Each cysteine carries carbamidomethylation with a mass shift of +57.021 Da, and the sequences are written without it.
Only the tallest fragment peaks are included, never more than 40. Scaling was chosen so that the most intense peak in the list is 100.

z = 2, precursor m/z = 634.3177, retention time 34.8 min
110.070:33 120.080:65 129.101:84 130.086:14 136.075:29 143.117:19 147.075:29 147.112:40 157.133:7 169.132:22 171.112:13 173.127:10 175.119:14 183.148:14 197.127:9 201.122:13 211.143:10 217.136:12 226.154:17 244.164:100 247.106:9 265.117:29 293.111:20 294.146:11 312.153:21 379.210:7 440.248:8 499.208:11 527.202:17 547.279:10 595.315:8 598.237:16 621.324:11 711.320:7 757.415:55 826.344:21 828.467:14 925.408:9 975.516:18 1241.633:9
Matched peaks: {"y1 +R": 175.119, "y5": 547.279, "y7 +PL": 757.415, "y7^2": 379.210, "y9 +FA": 975.516, "b2 +EY": 293.111, "a2": 265.117, "imm F": 120.080, "imm Y": 136.075}
Match: EYFAPLAEATR
Probability: 0.99
PTMs: none
Formula: C58H86N14O18
Calculated monoisotopic mass: 1266.6245 Da
Bonds covered: 4 of 10
Observed mass: 1266.621 Da
Residues whose order the peaks leave open: E1-Y2, F3-A4, P5-L6, A7-T10

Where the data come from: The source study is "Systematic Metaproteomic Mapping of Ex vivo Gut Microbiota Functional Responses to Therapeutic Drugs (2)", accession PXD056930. The sample: organism: human gut metagenome; material: feces (ex vivo cultured gut microbiota). The digest was prepared with trypsin. MS instrument: Orbitrap Exploris 480 | fragmentation: HCD.